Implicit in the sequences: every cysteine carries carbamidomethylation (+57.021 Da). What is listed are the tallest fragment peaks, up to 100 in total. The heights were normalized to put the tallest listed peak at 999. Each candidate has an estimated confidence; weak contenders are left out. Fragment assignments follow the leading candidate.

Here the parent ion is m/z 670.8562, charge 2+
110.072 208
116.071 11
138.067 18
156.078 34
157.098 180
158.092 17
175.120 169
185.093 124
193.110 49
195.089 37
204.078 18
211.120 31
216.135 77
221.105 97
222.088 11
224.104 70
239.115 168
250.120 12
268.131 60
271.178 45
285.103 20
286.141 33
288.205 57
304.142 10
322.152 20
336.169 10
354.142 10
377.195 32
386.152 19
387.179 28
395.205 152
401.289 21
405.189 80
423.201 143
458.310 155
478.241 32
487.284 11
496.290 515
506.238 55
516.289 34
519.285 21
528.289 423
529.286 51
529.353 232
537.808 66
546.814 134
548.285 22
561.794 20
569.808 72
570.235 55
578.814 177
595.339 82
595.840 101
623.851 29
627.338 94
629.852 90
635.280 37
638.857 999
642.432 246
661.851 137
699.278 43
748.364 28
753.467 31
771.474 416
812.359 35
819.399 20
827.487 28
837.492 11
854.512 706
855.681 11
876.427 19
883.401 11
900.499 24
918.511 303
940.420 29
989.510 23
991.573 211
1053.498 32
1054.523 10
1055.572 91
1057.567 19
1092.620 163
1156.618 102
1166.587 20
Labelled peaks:
ion	m/z
prec-CH4SO++	638.857
y8-CH4SO	854.512
y9-CH4SO++	496.290
y9++	528.289
y7	771.474
y8	918.511
y6	642.432
y5	529.353
y9-CH4SO	991.573
immonium H	110.072
a2	157.098
y10++	578.814
y1	175.120
internal TH	239.115
y10-CH4SO	1092.620
y4	458.310
a4	395.205
b4	423.201
prec-H2O++	661.851
y10-CH4SO++	546.814
b2	185.093
y10	1156.618
y11-CH4SO++ iso1	595.840
internal TH-H2O	221.105
y11++	627.338
y9	1055.572
y11-CH4SO++	595.339
b4-H2O	405.189
y10-H2O++	569.808
b3-H2O	268.131
y2	288.205
b5	570.235
b5-CH4SO	506.238
y2-NH3	271.178
b6	699.278
b6-CH4SO	635.280
b7	812.359
b3	286.141
b10	1053.498
internal TH-CO	211.120
y7-H2O	753.467
b9	940.420
b7-CH4SO	748.364
y8-H2O	900.499
b10-CH4SO	989.510
y3	401.289
y9-H2O++	519.285
b8-CH4SO	819.399
b11	1166.587
internal HM(+15.99)	285.103
internal THM(+15.99)	386.152
b9-CH4SO	876.427
y1-NH3	158.092
b8	883.401
internal PTH	336.169
Top hit: SPTHM(+15.99)EIAGLLR
Est. probability: 99%
Mods: oxidation on M5
Calculated monoisotopic mass: 1339.6918 Da
Organism: Homo sapiens
Precursor neutral mass: 1339.698 Da

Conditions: The origin of the sample is Homo sapiens. Proteolytic enzyme: trypsin. These are HCD spectra.